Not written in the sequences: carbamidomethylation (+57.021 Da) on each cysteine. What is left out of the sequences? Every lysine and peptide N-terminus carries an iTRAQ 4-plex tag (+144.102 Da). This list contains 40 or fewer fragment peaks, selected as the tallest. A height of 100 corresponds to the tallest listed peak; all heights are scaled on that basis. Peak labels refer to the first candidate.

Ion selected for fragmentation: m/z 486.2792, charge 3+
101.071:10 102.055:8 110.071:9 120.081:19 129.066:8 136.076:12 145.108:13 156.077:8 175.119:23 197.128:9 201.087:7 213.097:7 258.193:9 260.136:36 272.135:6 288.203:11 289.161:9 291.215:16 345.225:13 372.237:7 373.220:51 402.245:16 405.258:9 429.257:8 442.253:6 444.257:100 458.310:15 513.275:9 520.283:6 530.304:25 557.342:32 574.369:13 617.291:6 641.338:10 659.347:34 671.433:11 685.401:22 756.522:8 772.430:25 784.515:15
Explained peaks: y1 = 175.119, y2 = 289.161, y3 = 402.245, y4 = 530.304, y5 = 659.347, y6 = 772.430, b1 = 258.193, b3 = 444.257, b4 = 557.342, b5 = 685.401, y2-NH3 = 272.135, y4-NH3 = 513.275, y5-H2O = 641.338, Imm-Q = 101.071, Imm-E = 102.055, whole tag = 145.108
Proposed sequence: LADIQIEQLNR
Est. probability: 98%
Modified residues: only the fixed ones
Molecular formula: C60[13C]3H109N18[15N]O20
Calculated monoisotopic mass: 1455.8167 Da
Share of listed intensity explained: 53%
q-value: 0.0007
Taxon: Mus musculus

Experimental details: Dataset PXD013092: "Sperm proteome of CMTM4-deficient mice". The sample material stems from Mus musculus. Conditions of this sample: material: sperm; itraq mix: Cmtm4 knockout and wild type. The proteins had been digested by trypsin. MS used: Q Exactive.